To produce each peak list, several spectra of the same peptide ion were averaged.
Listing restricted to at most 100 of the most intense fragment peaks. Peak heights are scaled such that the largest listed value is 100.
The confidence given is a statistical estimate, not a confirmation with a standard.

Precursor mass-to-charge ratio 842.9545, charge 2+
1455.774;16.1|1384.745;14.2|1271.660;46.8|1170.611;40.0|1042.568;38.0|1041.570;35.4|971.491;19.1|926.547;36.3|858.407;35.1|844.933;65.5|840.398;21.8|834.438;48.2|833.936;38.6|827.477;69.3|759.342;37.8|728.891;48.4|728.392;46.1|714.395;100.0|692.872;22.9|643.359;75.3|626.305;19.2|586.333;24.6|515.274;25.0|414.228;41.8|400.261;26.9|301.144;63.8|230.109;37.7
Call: TQALTEDVIAGWRPK
Certainty: very high, 99%
Chemical formula: C75H121N21O23
Monoisotopic mass: 1683.8944 Da
Backbone bonds with an ion: 11 of 14
Residues the ladder does not order: T1-Q2, R13-K15
Explained peaks:
m/z 714.395: y6
m/z 643.359: y5
m/z 827.477: y7
m/z 301.144: b3
m/z 728.891: y13++ isotope
m/z 834.438: p-H2O++ isotope
m/z 1271.660: y11
m/z 728.392: y13++
m/z 414.228: b4
m/z 1170.611: y10
m/z 833.936: p-H2O++
m/z 1042.568: y9 isotope
m/z 759.342: b7
m/z 230.109: b2
m/z 926.547: y8
m/z 1041.570: y9
m/z 858.407: b8
m/z 400.261: y3
m/z 515.274: b5
m/z 586.333: y4
m/z 692.872: y12++
m/z 840.398: b8-H2O
m/z 626.305: b6-H2O
m/z 971.491: b9
m/z 1455.774: y13
m/z 1384.745: y12

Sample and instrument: The sample was sourced from Zea mays. MS/MS fragmentation: CID.